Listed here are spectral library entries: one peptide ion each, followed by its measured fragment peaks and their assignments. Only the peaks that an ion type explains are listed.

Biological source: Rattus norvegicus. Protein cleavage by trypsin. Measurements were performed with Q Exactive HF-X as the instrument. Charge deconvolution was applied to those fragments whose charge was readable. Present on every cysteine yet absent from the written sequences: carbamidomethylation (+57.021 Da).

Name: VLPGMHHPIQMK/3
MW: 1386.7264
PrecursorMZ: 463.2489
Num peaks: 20
101.072 20 immonium Q
104.054 11 immonium M
110.072 100 immonium H
127.087 13 internal PG-CO
129.102 62 y1-H2O
130.086 41 y1-NH3
147.113 60 y1
155.081 20 internal PG
185.165 89 a2
213.161 16 b2
278.154 20 y2
326.128 11 internal GMH
339.202 24 internal PIQ
388.202 11 y3-H2O
389.186 19 y3-NH3
406.212 12 y3
423.181 24 internal PGMH
560.239 41 internal PGMHH
616.349 51 y5
1078.535 15 y9
Posterior probability: 0.99

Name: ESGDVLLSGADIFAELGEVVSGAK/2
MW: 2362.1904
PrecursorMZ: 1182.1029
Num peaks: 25
129.103 18 y1-H2O
147.113 22 y1
213.161 19 internal VL
260.086 33 internal SGD
275.171 17 y3
362.202 76 y4
371.117 82 b4-H2O
389.128 54 b4
460.203 32 a5
461.276 59 y5
470.183 58 b5-H2O
488.200 54 b5
560.342 58 y6
573.287 22 a6
583.279 40 b6-H2O
601.286 37 b6
746.400 100 y8
859.479 46 y9
988.537 34 y10
1059.586 51 y11
1206.653 60 y12
1319.724 22 y13
1434.732 32 y14
1562.810 63 y16
1649.827 93 y17
Posterior probability: 0.99